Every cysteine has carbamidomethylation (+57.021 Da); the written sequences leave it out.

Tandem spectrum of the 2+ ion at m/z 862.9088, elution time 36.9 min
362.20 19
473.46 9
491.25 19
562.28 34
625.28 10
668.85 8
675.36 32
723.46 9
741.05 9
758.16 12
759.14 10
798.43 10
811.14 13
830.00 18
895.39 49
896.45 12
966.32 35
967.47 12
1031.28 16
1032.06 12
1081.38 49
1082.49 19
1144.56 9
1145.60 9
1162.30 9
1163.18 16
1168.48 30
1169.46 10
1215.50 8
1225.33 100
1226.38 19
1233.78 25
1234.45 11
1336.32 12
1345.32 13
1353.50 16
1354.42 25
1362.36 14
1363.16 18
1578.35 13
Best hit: AGLEQGSDAGYLAESQK at M+1
Chance of being right: 85%
Modified residues: none; Molecular formula: C72H114N20O29; Share of listed intensity explained: 72%; Source protein: Trifunctional enzyme subunit alpha, mitochondrial (Hadha, Q8BMS1); Residues: 310-326; Protein's organism: Mus musculus; Observed mass: 1723.803 Da (M+1 peak)
Fragment assignments:
362.20 → y3
491.25 → y4
562.28 → y5
625.28 → b7-H2O
675.36 → y6
758.16 → b8
798.43 → y15++
811.14 → b9-H2O
895.39 → y8
896.45 → y8 isotope
966.32 → y9
967.47 → y9 isotope
1031.28 → b11-H2O
1081.38 → y10
1082.49 → y10 isotope
1144.56 → b12-H2O
1162.30 → b12
1168.48 → y11
1169.46 → y11 isotope
1215.50 → b13-H2O
1225.33 → y12
1226.38 → y12 isotope
1353.50 → y13
1362.36 → b14

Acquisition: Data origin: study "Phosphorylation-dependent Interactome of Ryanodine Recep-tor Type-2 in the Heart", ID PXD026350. In terms of species, the sample is from Mus musculus. Recorded for this sample: material: heart ventricle lysate. Proteins were subjected to digestion with trypsin. Spectra were acquired by CID fragmentation; the instrument was LTQ Orbitrap Discovery. Low-resolution MS/MS; allow 0.5 m/z on fragment masses.